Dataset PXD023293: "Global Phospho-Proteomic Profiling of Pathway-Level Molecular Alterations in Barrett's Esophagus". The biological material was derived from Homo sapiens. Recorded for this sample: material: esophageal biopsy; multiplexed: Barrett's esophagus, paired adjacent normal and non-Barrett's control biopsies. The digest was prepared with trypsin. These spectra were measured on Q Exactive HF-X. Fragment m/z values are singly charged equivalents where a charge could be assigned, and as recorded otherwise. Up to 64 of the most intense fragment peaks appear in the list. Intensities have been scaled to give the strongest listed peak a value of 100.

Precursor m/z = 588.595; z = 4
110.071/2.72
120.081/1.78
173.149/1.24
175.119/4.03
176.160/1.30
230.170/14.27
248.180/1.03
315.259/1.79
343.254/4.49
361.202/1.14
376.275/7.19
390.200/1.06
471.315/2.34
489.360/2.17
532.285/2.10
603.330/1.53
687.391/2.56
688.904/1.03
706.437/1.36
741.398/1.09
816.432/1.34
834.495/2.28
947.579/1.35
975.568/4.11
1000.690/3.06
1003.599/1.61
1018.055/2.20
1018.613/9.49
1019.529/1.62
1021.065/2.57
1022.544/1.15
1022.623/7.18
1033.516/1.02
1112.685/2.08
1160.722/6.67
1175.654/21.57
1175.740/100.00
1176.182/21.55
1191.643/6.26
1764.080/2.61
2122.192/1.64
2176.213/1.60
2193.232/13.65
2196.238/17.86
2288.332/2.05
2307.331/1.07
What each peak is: y1 +K[+229.1629] (376.275); y5 (1000.690); y6 +C[+57.0215] (1160.722); y8(2+) +TD (688.904); b1 +[+229.1629]-C[+57.0215] (390.200); b4 +LK[+229.1629]D (975.568); b6 +TD (1191.643); a4 (947.579); precursor(2+) (1176.182); whole tag (230.170)
Peptide call: [+229.1629]-C[+57.0215]LK[+229.1629]DTDC[+57.0215]PGIK[+229.1629]K[+229.1629]
Assignment confidence: highly likely
Runners-up: -
Molecular formula: C91[13C]16H183N21[15N]4O28S2
Calculated monoisotopic mass: 2350.3524 Da
Share of listed intensity explained: 23%
Protein's organism: Homo sapiens
Neutral mass: 2350.351 Da